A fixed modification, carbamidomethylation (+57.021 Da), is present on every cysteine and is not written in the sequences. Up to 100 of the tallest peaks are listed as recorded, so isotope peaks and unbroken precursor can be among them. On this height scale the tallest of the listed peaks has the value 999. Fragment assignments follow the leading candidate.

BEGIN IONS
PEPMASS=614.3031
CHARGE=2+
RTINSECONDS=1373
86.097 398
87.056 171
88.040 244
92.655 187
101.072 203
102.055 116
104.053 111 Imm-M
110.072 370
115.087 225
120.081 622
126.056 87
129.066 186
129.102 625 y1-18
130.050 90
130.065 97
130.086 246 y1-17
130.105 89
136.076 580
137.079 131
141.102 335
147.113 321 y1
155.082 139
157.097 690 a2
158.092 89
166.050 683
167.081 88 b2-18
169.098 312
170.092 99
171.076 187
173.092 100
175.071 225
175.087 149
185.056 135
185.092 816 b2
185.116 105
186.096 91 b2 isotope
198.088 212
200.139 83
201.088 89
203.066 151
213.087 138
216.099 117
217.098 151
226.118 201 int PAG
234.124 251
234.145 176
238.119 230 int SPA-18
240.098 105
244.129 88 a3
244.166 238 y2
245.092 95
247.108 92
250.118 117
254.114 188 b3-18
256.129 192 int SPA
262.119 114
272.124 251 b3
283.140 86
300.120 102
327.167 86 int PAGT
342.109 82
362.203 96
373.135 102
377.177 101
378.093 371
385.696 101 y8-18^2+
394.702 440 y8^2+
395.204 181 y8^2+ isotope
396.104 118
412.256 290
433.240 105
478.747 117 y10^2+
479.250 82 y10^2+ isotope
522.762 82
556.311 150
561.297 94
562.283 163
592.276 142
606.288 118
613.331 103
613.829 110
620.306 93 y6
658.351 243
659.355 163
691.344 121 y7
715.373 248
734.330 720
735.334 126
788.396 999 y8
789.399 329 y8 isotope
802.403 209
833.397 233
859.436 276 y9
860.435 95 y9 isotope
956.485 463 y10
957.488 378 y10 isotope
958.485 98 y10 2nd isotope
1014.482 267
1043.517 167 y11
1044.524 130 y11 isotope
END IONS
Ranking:
1. SPSPAPAGTMSPK: confident
Modified residues: none; Precursor mass error: -4.0 ppm; Matched intensity: 40%; Bonds covered: 8 of 12; From protein: Huntingtin-interacting protein 1-related protein (HIP1R, A0A671UVC0); Position in protein: 1027-1039; Organism: Sparus aurata; Measured neutral mass: 1226.592 Da; Stretches of unproven order: S1-P2, G8-S11

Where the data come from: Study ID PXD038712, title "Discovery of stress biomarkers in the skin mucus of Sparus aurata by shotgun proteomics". Sample species: Sparus aurata. Sample conditions: material: skin mucus; treatment: hypoxia. For digestion, trypsin was used. Data acquired on Q Exactive.